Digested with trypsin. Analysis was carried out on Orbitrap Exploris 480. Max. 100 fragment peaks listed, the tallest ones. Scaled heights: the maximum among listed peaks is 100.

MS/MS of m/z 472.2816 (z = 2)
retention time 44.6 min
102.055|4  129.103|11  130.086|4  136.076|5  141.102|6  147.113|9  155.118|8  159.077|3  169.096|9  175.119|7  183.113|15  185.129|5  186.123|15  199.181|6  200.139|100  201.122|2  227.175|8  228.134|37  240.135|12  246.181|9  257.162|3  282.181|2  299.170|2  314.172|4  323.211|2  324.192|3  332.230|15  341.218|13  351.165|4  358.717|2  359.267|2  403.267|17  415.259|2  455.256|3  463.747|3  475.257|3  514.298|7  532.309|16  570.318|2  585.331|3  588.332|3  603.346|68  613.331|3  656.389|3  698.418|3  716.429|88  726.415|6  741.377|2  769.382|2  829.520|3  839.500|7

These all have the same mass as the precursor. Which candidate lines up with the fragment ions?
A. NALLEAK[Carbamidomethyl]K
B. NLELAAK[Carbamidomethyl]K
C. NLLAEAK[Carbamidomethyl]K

The answer is C, NLLAEAK[Carbamidomethyl]K.

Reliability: highly likely
Interpreted peaks: Imm-E = 102.055; y1-18 = 129.103; y1-17 = 130.086; y1 = 147.113; int(LA) = 185.129; int(LL-28) = 199.181; a2 = 200.139; int(LL) = 227.175; b2 = 228.134; int(AK[Carbamidomethyl]) = 257.162; int(LAE) = 314.172; b3-18 = 323.211; b3-17 = 324.192; y2 = 332.230; b3 = 341.218; y6(2+) = 358.717; y3 = 403.267; y7(2+) = 415.259; y4-18 = 514.298; y4 = 532.309; y5-18 = 585.331; y5 = 603.346; y6-18 = 698.418; y6 = 716.429; y7 = 829.520